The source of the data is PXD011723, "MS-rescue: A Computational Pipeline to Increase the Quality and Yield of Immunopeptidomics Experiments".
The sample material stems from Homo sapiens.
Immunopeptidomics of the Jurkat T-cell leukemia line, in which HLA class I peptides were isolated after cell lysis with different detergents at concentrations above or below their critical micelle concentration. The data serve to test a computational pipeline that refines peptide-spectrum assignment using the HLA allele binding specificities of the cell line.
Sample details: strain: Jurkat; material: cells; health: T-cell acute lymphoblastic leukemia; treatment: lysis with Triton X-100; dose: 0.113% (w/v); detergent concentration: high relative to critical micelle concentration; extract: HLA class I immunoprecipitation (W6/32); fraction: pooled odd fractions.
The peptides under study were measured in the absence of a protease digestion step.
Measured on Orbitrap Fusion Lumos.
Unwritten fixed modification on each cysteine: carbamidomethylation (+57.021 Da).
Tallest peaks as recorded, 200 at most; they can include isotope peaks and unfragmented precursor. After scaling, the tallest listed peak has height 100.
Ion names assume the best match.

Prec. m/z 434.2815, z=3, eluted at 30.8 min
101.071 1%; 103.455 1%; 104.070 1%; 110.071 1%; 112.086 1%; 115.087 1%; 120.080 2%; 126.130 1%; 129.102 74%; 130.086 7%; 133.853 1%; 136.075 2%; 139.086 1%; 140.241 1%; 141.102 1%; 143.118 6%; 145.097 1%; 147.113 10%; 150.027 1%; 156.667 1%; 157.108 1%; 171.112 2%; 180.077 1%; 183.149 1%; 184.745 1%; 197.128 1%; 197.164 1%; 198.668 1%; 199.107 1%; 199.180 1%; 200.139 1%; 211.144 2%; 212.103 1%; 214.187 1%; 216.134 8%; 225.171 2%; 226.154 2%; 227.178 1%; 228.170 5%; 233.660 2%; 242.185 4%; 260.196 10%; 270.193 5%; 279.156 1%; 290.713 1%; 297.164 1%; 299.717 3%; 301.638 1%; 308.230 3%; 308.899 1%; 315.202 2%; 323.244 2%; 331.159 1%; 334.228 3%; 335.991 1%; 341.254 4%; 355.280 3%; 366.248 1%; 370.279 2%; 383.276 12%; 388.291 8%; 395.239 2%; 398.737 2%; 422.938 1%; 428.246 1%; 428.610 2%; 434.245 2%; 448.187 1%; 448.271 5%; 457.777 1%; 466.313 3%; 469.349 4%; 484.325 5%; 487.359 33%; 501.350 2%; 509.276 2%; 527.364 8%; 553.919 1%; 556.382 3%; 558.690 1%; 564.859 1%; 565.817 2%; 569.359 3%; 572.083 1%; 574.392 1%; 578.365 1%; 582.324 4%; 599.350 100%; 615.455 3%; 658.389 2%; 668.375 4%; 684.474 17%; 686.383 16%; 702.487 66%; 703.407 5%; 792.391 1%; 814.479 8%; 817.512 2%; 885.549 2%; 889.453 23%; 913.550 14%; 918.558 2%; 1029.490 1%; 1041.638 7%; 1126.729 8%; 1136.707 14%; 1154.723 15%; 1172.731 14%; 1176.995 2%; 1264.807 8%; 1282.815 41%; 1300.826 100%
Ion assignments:
ion	m/z
y1	147.113
y2	260.196
y3	388.291
y4	487.359
y5	615.455
y5^2	308.230
y6	702.487
y7	817.512
y8	918.558
b2	270.193
b3	383.276
b4	484.325
b5	599.350
b6	686.383
b7	814.479
b8	913.550
b9	1041.638
b10	1154.723
y1-18	129.102
y1-17	130.086
y2-18	242.185
y3-18	370.279
y4-18	469.349
y5-17^2	299.717
y6-18	684.474
b3-17	366.248
b4-18	466.313
b4-18^2	233.660
b5-17	582.324
b6-18	668.375
b7-18^2	398.737
b8-18^2	448.271
b10-18	1136.707
a3	355.280
a6	658.389
a8	885.549
a10	1126.729
p-17^3	428.610
p	1300.826
internal SK	216.134
internal KV	228.170
internal SKV	315.202
internal DSK	331.159
internal VKL	341.254
imm. R-17	112.086
Leading candidate: RLITDSKVKLK
Certainty: 0.99
Monoisotopic mass: 1299.8238 Da | Precursor error: -0.9 ppm | From protein: E3 ubiquitin-protein ligase ARIH1 (ARIH1, Q9Y4X5) | Precursor neutral mass: 1299.823 Da